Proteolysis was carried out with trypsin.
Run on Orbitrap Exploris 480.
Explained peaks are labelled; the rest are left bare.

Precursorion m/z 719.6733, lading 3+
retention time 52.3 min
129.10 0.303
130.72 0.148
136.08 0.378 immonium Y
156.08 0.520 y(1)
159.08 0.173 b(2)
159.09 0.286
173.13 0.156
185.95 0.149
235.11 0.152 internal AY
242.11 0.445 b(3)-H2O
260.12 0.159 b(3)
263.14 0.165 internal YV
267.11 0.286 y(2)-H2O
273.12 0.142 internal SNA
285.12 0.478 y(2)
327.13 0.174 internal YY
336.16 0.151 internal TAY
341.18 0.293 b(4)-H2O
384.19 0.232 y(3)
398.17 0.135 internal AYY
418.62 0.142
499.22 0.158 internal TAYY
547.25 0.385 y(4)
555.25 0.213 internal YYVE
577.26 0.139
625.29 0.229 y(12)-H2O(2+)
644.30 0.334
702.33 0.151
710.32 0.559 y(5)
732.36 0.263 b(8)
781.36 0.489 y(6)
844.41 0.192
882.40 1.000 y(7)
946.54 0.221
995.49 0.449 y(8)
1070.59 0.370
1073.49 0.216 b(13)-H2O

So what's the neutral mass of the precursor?
Mass (neutral) 2155.998 Da, computed as (m/z − 1.00728) × 3.

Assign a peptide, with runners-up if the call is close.
ASTVTSNAASGGSALTAYYVEH (confidence 0.99)

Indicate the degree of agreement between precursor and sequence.
The calculated value is m/z 719.6747, and the resulting error is -1.9 ppm.

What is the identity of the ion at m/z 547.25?
The ion y(4) gives the peak at m/z 547.25; it corresponds to the last 4 residues (YVEH), charge 1+.